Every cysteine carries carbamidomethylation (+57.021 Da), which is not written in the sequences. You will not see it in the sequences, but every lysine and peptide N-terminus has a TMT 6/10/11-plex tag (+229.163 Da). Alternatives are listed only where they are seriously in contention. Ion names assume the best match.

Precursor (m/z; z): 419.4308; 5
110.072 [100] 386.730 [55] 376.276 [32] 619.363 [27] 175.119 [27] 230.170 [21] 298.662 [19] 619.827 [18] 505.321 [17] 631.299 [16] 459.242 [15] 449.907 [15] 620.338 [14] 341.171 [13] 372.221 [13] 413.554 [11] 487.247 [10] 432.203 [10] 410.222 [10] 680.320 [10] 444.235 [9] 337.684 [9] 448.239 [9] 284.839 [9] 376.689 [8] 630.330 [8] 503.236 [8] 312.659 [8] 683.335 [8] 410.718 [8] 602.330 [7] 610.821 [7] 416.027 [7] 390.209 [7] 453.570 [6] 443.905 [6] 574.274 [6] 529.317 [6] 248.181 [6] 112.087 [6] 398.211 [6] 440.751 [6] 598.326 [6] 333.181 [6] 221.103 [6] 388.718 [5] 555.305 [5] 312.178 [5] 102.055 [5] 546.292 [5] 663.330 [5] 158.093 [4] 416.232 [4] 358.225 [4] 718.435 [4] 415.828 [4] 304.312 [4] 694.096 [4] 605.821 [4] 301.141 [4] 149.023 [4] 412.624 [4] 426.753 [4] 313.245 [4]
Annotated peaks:
376.276,y1
505.321,y2
619.363,y3
718.435,y4
372.221,b6++
440.751,b7++
555.305,b9++
619.827,b10++
413.554,b10+++
459.242,b11+++
602.330,y3-NH3
598.326,y8-H2O++
610.821,b10-H2O++
415.828,p-H2O^5
416.027,p-NH3^5
102.055,imm E
110.072,imm H
112.087,imm R-NH3
230.170,tag ion
416.232,p-NH3^5 iso1
Top hit: RGAAASHTQEHVNEK
Estimated confidence: very high
Next best: n/a
Mods: only the fixed ones; Molecular formula: C82[13C]8H147N27[15N]2O28; Monoisotopic mass: 2092.1179 Da; Precursor mass error: -0.2 ppm; Share of listed intensity explained: 44%; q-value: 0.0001; Source protein: Calpastatin (Cast, P27321); Residues: 16-30; Taxon: Rattus norvegicus; Stretches of unproven order: R1-S6, T8-Q9

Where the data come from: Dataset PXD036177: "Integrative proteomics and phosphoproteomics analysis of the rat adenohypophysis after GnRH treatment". The sample analysed here came from Rattus norvegicus. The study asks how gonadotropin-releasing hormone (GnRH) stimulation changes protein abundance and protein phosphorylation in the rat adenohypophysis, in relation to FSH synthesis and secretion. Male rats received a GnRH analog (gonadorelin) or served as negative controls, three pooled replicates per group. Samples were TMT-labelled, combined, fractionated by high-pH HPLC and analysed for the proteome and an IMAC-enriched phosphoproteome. Recorded for this sample: material: adenohypophysis; multiplexed conditions: negative control and GnRH (gonadorelin) treated. Protease: trypsin. Acquisition details: instrument Q Exactive HF, fragmentation HCD.